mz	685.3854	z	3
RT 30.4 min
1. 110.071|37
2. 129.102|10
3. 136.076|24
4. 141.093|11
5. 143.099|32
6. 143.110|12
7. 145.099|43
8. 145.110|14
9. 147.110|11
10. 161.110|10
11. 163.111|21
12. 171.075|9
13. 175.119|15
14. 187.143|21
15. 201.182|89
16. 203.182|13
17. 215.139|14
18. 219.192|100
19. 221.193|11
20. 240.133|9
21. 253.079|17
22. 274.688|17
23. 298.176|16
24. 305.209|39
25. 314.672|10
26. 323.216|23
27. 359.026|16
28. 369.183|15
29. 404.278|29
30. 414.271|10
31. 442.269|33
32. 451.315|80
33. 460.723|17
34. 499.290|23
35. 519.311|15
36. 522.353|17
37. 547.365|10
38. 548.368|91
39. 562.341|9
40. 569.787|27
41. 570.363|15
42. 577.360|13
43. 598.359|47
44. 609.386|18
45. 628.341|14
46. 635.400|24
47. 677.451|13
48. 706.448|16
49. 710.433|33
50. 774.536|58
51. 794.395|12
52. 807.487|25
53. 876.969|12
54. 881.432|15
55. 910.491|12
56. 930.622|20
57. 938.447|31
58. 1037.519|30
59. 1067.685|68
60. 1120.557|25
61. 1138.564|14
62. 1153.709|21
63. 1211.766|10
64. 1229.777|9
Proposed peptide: K[iTRAQ8plex]EFSNYGTITSAK[iTRAQ8plex]
Estimated confidence: tentative
Close rivals: [iTRAQ8plex]-KEFSNYGTITSAK[iTRAQ8plex] (speculative)
The doubt is over which residue is modified.
Precursor neutral mass: 2053.134 Da
Fragment matches under the best match: 136.076: imm(Y), 305.209: intact tag, 451.315: y1, 522.353: y2, 562.341: b2, 609.386: y3, 710.433: y4, 910.491: b5

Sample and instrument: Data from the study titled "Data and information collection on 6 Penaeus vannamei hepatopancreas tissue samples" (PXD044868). Species: Penaeus vannamei. Sample conditions: material: hepatopancreas; treatment: white spot syndrome virus infection; time: 12 h post infection. Protein cleavage by trypsin. The spectra were recorded on Q Exactive HF.